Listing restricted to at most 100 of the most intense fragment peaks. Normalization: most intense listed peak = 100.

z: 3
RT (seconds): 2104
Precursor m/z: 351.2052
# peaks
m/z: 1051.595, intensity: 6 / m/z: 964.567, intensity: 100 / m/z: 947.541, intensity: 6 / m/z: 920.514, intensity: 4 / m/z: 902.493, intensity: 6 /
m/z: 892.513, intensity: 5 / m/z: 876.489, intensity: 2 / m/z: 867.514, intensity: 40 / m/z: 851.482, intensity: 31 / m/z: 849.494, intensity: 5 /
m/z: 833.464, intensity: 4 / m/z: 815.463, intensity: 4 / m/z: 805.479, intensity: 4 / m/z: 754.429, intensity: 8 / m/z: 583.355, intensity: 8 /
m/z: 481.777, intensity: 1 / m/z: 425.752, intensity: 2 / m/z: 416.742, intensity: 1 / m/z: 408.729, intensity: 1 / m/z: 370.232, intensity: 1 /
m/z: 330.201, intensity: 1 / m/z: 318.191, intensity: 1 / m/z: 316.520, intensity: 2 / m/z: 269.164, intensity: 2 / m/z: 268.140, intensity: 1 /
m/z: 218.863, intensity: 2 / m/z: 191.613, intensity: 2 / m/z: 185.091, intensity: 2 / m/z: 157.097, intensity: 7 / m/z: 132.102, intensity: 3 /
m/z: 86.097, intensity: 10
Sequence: SPQRPRPTL, probability 0.99
Elemental formula: C45H78N16O13; Precursor error: +0.3 ppm; Protein match: Dual specificity mitogen-activated protein kinase kinase 7 (MAP2K7, O14733); Protein positions: 35-43; Precursor neutral mass: 1050.594 Da
Matched peaks: 132.102 y1 | 330.201 y3 | 583.355 y5 | 370.232 y6^2 | 867.514 y7 | 964.567 y8 | 185.091 b2 | 947.541 y8-NH3 | 902.493 b8-H2O | 157.097 a2 | 1051.595 precursor | 86.097 L/I immonium

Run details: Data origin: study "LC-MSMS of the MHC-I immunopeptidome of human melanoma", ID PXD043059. The analysed material came from Homo sapiens. Conditions of this sample: extract: MHC class I immunoprecipitated peptides. Which protease was used? None; the peptides were measured undigested. Measurements were performed with orbitrap as the instrument.